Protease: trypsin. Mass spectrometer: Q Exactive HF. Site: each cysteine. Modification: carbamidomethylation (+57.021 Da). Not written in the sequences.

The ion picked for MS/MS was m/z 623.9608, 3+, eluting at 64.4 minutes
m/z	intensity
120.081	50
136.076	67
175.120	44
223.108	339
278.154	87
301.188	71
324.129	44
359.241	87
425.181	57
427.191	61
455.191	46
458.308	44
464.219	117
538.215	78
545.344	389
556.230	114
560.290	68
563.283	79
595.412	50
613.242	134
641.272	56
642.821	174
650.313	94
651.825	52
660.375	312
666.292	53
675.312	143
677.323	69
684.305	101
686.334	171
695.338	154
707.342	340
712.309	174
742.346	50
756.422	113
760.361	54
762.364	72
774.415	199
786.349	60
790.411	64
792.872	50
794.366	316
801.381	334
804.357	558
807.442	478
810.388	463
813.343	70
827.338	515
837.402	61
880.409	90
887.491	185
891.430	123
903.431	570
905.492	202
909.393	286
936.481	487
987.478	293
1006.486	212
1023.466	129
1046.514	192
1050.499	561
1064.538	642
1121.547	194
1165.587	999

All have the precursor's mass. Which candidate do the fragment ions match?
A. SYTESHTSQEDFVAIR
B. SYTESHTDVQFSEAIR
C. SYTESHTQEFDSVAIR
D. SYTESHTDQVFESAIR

Option C: SYTESHTQEFDSVAIR.

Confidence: very strong, 99%
Peak annotations: 175.120 = y1, 359.241 = y3, 458.308 = y4, 545.344 = y5, 660.375 = y6, 807.442 = y7, 936.481 = y8, 1064.538 = y9, 1165.587 = y10, 651.825 = y11++, 695.338 = y12++, 810.388 = y14++, 790.411 = y7-NH3, 1046.514 = y9-H2O, 642.821 = y11-H2O++, 686.334 = y12-H2O++, 801.381 = y14-H2O++, 223.108 = a2, 455.191 = TESH internal, 120.081 = Imm-F, 136.076 = Imm-Y
Likely co-fragmented peptide: GEHTMGVDMDSGSVADMK, charge 3, m/z 622.93; its peaks: 278.154 = y2, 324.129 = b3, 425.181 = b4, 464.219 = y4, 563.283 = y5, 613.242 = b6, 707.342 = y7, 712.309 = b7, 827.338 = b8